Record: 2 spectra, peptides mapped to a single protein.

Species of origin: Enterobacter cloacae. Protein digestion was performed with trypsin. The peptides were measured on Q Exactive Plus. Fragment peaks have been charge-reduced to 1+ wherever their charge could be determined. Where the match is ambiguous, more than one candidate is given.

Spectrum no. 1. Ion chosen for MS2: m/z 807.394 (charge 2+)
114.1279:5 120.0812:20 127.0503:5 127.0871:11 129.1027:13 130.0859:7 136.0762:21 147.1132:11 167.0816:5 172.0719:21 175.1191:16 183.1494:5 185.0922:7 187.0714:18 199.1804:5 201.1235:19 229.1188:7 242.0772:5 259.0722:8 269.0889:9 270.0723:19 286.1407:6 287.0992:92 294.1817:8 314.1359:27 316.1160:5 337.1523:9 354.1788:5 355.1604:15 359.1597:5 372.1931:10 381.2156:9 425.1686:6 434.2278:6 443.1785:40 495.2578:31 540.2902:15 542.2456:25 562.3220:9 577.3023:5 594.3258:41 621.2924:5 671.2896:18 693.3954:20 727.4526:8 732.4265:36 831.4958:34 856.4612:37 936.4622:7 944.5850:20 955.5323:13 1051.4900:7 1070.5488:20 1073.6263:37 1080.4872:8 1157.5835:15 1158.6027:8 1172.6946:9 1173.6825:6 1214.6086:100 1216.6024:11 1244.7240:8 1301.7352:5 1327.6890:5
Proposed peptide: GNDIGSDVYVVNSFK
Probability: 99%
Matched peaks:
114.1279 5 unknown
120.0812 20 Imm-F
127.0503 5 unknown
127.0871 11 unknown
129.1027 13 y1-H2O
130.0859 7 y1-NH3
136.0762 21 Imm-Y
147.1132 11 y1
167.0816 5 unknown
172.0719 21 b2
175.1191 16 unknown
183.1494 5 unknown
185.0922 7 unknown
187.0714 18 unknown
199.1804 5 unknown
201.1235 19 int. DI-CO
229.1188 7 int. DI
242.0772 5 unknown
259.0722 8 unknown
269.0889 9 b3-H2O
270.0723 19 b3-NH3
286.1407 6 int. DIG
287.0992 92 b3
294.1817 8 y2
314.1359 27 unknown
316.1160 5 unknown
337.1523 9 unknown
354.1788 5 unknown
355.1604 15 unknown
359.1597 5 int. GSDV
372.1931 10 unknown
381.2156 9 y3
425.1686 6 unknown
434.2278 6 unknown
443.1785 40 unknown
495.2578 31 y4
540.2902 15 unknown
542.2456 25 unknown
562.3220 9 unknown
577.3023 5 y5-NH3
594.3258 41 y5
621.2924 5 unknown
671.2896 18 unknown
693.3954 20 y6
727.4526 8 unknown
732.4265 36 unknown
831.4958 34 unknown
856.4612 37 y7
936.4622 7 unknown
944.5850 20 unknown
955.5323 13 y8
1051.4900 7 unknown
1070.5488 20 y9
1073.6263 37 unknown
1080.4872 8 unknown
1157.5835 15 y10
1158.6027 8 unknown
1172.6946 9 unknown
1173.6825 6 unknown
1214.6086 100 y11
1216.6024 11 unknown
1244.7240 8 unknown
1301.7352 5 unknown
1327.6890 5 y12

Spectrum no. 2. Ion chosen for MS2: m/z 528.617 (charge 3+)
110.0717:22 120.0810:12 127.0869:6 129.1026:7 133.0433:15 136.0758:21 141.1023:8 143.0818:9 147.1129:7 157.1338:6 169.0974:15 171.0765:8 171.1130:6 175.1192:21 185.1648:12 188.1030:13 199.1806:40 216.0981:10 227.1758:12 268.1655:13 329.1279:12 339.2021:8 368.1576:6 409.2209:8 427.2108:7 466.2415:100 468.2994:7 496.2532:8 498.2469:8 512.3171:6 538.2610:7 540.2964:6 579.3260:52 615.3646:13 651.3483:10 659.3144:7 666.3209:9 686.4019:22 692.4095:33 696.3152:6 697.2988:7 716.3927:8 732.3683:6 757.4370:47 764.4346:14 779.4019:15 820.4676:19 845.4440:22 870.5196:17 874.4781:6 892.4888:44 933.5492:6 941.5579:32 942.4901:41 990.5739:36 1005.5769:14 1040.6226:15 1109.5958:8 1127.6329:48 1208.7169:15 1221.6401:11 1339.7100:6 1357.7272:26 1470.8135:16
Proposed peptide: NTC(cam)PAVALAAFHALK
Probability: 99%
Matched peaks:
110.0717 22 Imm-H
120.0810 12 Imm-F
127.0869 6 unknown
129.1026 7 y1-H2O
133.0433 15 Imm-C(cam)
136.0758 21 unknown
141.1023 8 unknown
143.0818 9 unknown
147.1129 7 y1
157.1338 6 unknown
169.0974 15 unknown
171.0765 8 unknown
171.1130 6 unknown
175.1192 21 unknown
185.1648 12 unknown
188.1030 13 a2
199.1806 40 unknown
216.0981 10 b2
227.1758 12 unknown
268.1655 13 int. PAV
329.1279 12 int. C(cam)PA
339.2021 8 int. PAVA
368.1576 6 unknown
409.2209 8 unknown
427.2108 7 int. AAFH
466.2415 100 unknown
468.2994 7 unknown
496.2532 8 unknown
498.2469 8 unknown
512.3171 6 unknown
538.2610 7 unknown
540.2964 6 unknown
579.3260 52 unknown
615.3646 13 y5
651.3483 10 unknown
659.3144 7 unknown
666.3209 9 unknown
686.4019 22 y6
692.4095 33 unknown
696.3152 6 b7-H2O
697.2988 7 b7-NH3
716.3927 8 unknown
732.3683 6 unknown
757.4370 47 y7
764.4346 14 unknown
779.4019 15 unknown
820.4676 19 unknown
845.4440 22 unknown
870.5196 17 y8
874.4781 6 unknown
892.4888 44 unknown
933.5492 6 unknown
941.5579 32 y9
942.4901 41 unknown
990.5739 36 unknown
1005.5769 14 unknown
1040.6226 15 y10
1109.5958 8 unknown
1127.6329 48 unknown
1208.7169 15 y12
1221.6401 11 unknown
1339.7100 6 unknown
1357.7272 26 unknown
1470.8135 16 unknown

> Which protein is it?
mannose-1-phosphate guanylyltransferase (HWQ14_12995, A0A7H8UFG3).

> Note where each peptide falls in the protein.
NTCPAVALAAFHALK (86-100), GNDIGSDVYVVNSFK (158-172).

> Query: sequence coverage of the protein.
Covered residues: 30/464 (6%).